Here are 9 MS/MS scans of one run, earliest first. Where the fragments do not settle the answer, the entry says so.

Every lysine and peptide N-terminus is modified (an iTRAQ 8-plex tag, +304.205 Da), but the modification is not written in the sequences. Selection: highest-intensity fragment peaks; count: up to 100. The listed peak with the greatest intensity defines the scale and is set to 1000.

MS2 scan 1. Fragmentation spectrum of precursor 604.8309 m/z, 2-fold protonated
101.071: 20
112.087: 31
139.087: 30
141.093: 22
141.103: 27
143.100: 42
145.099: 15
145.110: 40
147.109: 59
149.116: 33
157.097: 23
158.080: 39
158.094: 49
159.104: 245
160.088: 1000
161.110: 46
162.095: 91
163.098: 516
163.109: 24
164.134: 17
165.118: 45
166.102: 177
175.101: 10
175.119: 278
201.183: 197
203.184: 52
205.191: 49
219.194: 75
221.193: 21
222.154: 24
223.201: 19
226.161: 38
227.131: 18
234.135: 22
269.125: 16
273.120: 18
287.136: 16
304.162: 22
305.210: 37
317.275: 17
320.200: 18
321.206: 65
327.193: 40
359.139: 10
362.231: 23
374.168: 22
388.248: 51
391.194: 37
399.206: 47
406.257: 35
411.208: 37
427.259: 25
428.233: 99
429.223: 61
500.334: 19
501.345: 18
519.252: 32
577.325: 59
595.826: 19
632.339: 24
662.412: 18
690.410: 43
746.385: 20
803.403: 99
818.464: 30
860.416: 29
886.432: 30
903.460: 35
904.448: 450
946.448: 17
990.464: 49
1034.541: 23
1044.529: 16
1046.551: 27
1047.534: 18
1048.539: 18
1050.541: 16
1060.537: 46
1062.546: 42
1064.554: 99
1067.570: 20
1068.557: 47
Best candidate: TGNLQSER
Confidence in the match: 0.90
Labelled peaks:
m/z 101.071: imm Q
m/z 112.087: imm R-NH3
m/z 158.094: y(1)-NH3
m/z 175.119: y(1)
m/z 287.136: y(2)-NH3
m/z 304.162: y(2)
m/z 305.210: cleaved tag
m/z 374.168: y(3)-NH3
m/z 391.194: y(3)
m/z 406.257: b(1)
m/z 519.252: y(4)
m/z 577.325: b(3)
m/z 595.826: precursor-H2O²⁺
m/z 632.339: y(5)
m/z 662.412: a(4)
m/z 690.410: b(4)
m/z 746.385: y(6)
m/z 803.403: y(7)
m/z 818.464: b(5)
m/z 1034.541: b(7)

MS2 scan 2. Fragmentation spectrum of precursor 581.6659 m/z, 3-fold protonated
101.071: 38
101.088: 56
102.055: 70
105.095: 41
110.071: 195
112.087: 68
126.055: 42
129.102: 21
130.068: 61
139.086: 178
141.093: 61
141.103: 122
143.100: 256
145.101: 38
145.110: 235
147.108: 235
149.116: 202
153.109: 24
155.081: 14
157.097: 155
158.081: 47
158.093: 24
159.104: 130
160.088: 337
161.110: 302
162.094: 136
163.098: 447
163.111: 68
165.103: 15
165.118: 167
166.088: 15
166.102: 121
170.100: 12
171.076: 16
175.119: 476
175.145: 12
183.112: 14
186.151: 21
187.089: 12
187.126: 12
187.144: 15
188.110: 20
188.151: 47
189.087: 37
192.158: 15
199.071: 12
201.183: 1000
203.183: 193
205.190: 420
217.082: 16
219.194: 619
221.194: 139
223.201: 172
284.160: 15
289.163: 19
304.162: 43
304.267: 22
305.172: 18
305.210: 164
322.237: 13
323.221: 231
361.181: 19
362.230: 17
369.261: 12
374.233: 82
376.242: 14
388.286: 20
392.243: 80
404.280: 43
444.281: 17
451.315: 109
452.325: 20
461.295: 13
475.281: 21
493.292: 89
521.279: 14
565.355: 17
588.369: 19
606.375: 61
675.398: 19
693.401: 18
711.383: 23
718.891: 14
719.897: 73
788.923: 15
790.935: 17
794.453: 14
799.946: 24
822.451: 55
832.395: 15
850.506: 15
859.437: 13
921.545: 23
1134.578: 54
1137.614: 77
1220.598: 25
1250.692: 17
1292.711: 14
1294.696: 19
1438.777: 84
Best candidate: STLSEANKER
Confidence in the match: 0.90
Labelled peaks:
m/z 102.055: imm E
m/z 112.087: imm R-NH3
m/z 158.093: y(1)-NH3
m/z 175.119: y(1)
m/z 304.162: y(2)
m/z 305.210: cleaved tag
m/z 392.243: b(1)
m/z 475.281: b(2)-H2O
m/z 493.292: b(2)
m/z 588.369: b(3)-H2O
m/z 606.375: b(3)
m/z 675.398: b(4)-H2O
m/z 693.401: b(4)
m/z 794.453: a(5)
m/z 822.451: b(5)
m/z 850.506: y(4)
m/z 921.545: y(5)
m/z 1137.614: y(7)
m/z 1250.692: y(8)

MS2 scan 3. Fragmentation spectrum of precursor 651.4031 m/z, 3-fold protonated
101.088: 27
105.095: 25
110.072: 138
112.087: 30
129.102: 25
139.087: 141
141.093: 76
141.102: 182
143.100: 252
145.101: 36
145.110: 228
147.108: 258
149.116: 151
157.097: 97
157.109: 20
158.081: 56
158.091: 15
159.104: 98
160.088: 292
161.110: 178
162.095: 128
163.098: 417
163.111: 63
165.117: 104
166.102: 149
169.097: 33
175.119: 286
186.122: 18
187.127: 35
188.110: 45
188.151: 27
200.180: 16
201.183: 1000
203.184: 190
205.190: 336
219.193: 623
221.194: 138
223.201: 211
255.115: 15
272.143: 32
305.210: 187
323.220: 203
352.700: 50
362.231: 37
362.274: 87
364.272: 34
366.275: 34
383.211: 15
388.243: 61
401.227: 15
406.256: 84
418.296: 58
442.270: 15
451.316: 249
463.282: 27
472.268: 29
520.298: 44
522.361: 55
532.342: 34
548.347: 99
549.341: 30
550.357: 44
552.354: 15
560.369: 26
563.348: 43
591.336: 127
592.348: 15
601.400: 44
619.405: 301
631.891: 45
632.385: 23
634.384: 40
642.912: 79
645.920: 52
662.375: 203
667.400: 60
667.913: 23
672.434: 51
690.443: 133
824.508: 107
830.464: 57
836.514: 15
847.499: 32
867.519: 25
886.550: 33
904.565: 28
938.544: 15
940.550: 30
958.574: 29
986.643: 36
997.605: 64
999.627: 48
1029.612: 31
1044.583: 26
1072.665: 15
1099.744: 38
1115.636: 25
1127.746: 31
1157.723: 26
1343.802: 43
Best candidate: TGGAAPAKAPAK
Confidence in the match: 0.90
Labelled peaks:
m/z 305.210: cleaved tag
m/z 406.256: b(1)
m/z 451.316: y(1)
m/z 463.282: b(2)
m/z 520.298: b(3)
m/z 522.361: y(2)
m/z 563.348: a(4)
m/z 591.336: b(4)
m/z 619.405: y(3)
m/z 631.891: b(8)²⁺
m/z 634.384: a(5)
m/z 645.920: y(7)²⁺
m/z 662.375: b(5)
m/z 667.400: b(9)²⁺
m/z 672.434: y(4)-H2O
m/z 690.443: y(4)
m/z 830.464: b(7)

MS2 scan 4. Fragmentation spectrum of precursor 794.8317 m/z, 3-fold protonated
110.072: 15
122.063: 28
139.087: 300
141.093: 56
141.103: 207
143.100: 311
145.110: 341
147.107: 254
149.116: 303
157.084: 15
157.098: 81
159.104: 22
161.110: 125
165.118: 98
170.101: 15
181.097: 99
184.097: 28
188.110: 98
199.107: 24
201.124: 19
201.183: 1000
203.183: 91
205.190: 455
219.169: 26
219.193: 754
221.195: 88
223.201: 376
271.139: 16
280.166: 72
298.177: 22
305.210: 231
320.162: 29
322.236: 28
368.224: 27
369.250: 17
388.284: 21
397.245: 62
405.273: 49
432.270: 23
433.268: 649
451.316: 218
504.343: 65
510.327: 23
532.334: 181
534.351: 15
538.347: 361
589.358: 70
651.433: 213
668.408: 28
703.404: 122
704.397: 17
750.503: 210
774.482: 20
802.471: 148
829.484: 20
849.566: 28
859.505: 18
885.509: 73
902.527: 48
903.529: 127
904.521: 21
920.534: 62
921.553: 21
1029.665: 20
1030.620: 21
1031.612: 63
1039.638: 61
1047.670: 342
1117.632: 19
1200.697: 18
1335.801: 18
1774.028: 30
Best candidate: QVGNVTKPTVVISK
Confidence in the match: 0.99
Labelled peaks:
m/z 271.139: int(VGN)
m/z 280.166: int(PTV-H2O)
m/z 298.177: int(PTV)
m/z 305.210: cleaved tag
m/z 397.245: int(PTVV)
m/z 405.273: a(1)
m/z 433.268: b(1)
m/z 451.316: y(1)
m/z 504.343: a(2)
m/z 510.327: int(PTVVI)
m/z 532.334: b(2)
m/z 538.347: y(2)
m/z 589.358: b(3)
m/z 651.433: y(3)
m/z 668.408: b(7)²⁺
m/z 703.404: b(4)
m/z 750.503: y(4)
m/z 802.471: b(5)
m/z 849.566: y(5)
m/z 885.509: b(6)-H2O
m/z 903.529: b(6)
m/z 1029.665: y(7)-H2O
m/z 1030.620: y(7)-NH3
m/z 1047.670: y(7)
m/z 1335.801: b(7)

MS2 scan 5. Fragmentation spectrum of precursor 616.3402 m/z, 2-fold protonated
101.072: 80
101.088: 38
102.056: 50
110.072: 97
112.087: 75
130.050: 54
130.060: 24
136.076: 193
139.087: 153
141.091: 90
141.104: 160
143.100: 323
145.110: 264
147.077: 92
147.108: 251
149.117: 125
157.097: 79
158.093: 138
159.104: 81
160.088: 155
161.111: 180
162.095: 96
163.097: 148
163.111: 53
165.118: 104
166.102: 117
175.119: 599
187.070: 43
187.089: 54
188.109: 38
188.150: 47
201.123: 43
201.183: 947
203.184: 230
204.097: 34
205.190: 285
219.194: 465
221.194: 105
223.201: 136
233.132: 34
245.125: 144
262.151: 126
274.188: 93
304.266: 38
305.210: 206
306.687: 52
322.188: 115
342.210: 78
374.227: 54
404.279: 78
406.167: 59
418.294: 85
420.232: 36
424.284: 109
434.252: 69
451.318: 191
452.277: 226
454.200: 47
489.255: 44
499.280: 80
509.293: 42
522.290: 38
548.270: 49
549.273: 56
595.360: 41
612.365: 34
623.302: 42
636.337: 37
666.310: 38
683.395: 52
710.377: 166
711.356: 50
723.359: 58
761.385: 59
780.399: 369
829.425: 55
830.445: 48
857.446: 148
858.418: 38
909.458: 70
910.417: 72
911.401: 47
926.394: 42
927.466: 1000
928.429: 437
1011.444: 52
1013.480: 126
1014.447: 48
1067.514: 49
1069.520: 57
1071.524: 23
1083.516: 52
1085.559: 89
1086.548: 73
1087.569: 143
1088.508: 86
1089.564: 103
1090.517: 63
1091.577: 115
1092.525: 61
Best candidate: FGSNFISR
Confidence in the match: 0.99
Labelled peaks:
m/z 112.087: imm R-NH3
m/z 158.093: y(1)-NH3
m/z 175.119: y(1)
m/z 245.125: y(2)-NH3
m/z 262.151: y(2)
m/z 305.210: cleaved tag
m/z 424.284: a(1)
m/z 452.277: b(1)
m/z 710.377: b(4)
m/z 780.399: y(7)
m/z 857.446: b(5)

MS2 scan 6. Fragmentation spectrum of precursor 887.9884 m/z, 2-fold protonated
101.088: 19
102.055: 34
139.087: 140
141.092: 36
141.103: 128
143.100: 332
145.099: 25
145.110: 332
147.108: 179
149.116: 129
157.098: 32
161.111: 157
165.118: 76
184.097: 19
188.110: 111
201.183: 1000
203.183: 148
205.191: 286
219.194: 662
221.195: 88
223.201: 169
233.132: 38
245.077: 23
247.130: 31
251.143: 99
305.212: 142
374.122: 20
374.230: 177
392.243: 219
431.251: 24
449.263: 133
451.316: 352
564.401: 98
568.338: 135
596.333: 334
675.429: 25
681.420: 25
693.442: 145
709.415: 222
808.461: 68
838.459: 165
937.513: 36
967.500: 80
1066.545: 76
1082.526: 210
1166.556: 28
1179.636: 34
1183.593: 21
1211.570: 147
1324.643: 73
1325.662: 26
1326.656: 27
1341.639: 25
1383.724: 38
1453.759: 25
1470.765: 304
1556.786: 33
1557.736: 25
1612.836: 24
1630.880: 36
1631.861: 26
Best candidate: SGFIEEDELK
Confidence in the match: 0.99
Labelled peaks:
m/z 102.055: imm E
m/z 305.212: cleaved tag
m/z 392.243: b(1)
m/z 431.251: b(2)-H2O
m/z 449.263: b(2)
m/z 451.316: y(1)
m/z 564.401: y(2)
m/z 568.338: a(3)
m/z 596.333: b(3)
m/z 675.429: y(3)-H2O
m/z 681.420: a(4)
m/z 693.442: y(3)
m/z 709.415: b(4)
m/z 808.461: y(4)
m/z 838.459: b(5)
m/z 937.513: y(5)
m/z 967.500: b(6)
m/z 1066.545: y(6)
m/z 1082.526: b(7)
m/z 1179.636: y(7)
m/z 1211.570: b(8)
m/z 1324.643: b(9)
m/z 1383.724: y(9)

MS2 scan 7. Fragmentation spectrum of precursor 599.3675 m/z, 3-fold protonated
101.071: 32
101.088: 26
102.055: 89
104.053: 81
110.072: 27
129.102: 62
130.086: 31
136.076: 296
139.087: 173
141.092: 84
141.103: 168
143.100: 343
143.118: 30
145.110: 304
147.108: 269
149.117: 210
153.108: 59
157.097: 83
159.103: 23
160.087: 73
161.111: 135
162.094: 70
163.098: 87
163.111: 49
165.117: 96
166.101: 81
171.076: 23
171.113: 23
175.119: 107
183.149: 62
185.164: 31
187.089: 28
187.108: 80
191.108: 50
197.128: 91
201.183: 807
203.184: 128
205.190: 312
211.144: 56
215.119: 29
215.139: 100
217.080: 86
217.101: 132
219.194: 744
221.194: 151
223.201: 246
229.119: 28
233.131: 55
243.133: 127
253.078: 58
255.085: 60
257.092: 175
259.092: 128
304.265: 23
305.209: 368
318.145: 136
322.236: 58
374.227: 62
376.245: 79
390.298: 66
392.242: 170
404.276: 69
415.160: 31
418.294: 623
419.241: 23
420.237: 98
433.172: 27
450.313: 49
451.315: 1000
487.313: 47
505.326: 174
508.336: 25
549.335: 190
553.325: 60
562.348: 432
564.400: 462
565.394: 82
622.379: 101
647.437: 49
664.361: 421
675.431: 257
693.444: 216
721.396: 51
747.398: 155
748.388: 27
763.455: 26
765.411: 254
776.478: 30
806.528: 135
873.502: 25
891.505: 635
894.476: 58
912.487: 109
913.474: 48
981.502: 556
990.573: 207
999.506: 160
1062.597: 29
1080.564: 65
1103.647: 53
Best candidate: SIGITDVLEIK
Confidence in the match: 0.99
Labelled peaks:
m/z 102.055: imm E
m/z 305.209: cleaved tag
m/z 392.242: b(1)
m/z 451.315: y(1)
m/z 487.313: b(2)-H2O
m/z 505.326: b(2)
m/z 562.348: b(3)
m/z 564.400: y(2)
m/z 647.437: a(4)
m/z 675.431: b(4)
m/z 693.444: y(3)
m/z 776.478: b(5)
m/z 806.528: y(4)
m/z 873.502: b(6)-H2O
m/z 891.505: b(6)
m/z 990.573: b(7)
m/z 1103.647: b(8)

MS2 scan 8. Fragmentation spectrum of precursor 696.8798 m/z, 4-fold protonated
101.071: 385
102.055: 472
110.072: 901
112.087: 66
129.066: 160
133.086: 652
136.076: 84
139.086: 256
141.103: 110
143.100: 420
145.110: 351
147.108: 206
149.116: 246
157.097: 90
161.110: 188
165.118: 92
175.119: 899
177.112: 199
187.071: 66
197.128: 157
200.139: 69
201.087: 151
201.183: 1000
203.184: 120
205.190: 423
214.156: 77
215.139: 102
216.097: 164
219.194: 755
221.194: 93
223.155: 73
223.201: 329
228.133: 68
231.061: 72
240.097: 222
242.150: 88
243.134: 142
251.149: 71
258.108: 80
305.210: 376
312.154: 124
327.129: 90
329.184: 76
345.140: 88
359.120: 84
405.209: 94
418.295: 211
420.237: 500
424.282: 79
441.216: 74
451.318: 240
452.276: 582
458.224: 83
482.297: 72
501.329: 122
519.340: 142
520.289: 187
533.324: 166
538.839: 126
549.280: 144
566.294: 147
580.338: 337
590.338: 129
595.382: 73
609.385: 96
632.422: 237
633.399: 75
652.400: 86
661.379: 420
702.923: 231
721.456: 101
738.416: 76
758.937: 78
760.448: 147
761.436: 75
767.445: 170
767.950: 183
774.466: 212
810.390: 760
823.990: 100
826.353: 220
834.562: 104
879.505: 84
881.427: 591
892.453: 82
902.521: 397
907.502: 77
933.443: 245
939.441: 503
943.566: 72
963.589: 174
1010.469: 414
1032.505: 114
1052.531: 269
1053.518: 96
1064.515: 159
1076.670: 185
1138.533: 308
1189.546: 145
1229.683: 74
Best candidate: FQDDAEQLETNLLELNKR
Confidence in the match: 0.99
Labelled peaks:
m/z 101.071: imm Q
m/z 102.055: imm E
m/z 112.087: imm R-NH3
m/z 175.119: y(1)
m/z 305.210: cleaved tag
m/z 327.129: int(ETN-H2O)
m/z 329.184: int(TNL)
m/z 345.140: int(ETN)
m/z 359.120: int(QDD)
m/z 424.282: a(1)
m/z 452.276: b(1)
m/z 458.224: int(LETN)
m/z 482.297: y(5)²⁺
m/z 538.839: y(6)²⁺
m/z 580.338: b(2)
m/z 595.382: y(7)²⁺
m/z 652.400: y(8)²⁺
m/z 702.923: y(9)²⁺
m/z 721.456: y(3)
m/z 758.937: y(10)-NH3²⁺
m/z 767.445: y(10)²⁺
m/z 767.950: y(10)²⁺ M+1
m/z 810.390: b(4)
m/z 823.990: y(11)²⁺
m/z 879.505: y(12)-NH3²⁺
m/z 881.427: b(5)
m/z 963.589: y(5)
m/z 1010.469: b(6)
m/z 1076.670: y(6)
m/z 1138.533: b(7)

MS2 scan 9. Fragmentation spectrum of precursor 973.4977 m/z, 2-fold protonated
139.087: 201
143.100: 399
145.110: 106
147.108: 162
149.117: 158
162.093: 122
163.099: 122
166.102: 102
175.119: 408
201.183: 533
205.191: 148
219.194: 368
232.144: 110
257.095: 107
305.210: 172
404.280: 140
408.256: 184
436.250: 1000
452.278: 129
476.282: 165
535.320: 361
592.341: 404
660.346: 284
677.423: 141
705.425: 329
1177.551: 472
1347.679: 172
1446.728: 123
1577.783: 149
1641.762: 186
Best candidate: MVGLPSAFDM(ox)MLTGR
Confidence in the match: 0.45
Could also be: MVGLPSAFDMM(ox)LTGR, 0.45
Too few site-determining ions to place the modification firmly.
Labelled peaks (top candidate):
m/z 175.119: y(1)
m/z 232.144: y(2)
m/z 305.210: cleaved tag
m/z 408.256: a(1)
m/z 436.250: b(1)
m/z 535.320: b(2)
m/z 592.341: b(3)
m/z 660.346: y(6)-CH4SO
m/z 705.425: b(4)
m/z 1446.728: y(14)-CH4SO

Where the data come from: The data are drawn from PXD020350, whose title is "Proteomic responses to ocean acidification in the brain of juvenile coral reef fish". The sample was sourced from Acanthochromis polyacanthus. Sample details: material: whole brain; time: juvenile, 5 weeks old; extract: protein, tryptic peptides, SCX fractionated; mixed channels: control and elevated CO2 (short-term, long-term, inter-generational) for sensitive and tolerant parental phenotypes. Cleaved with trypsin. MS/MS acquired on Q Exactive HF.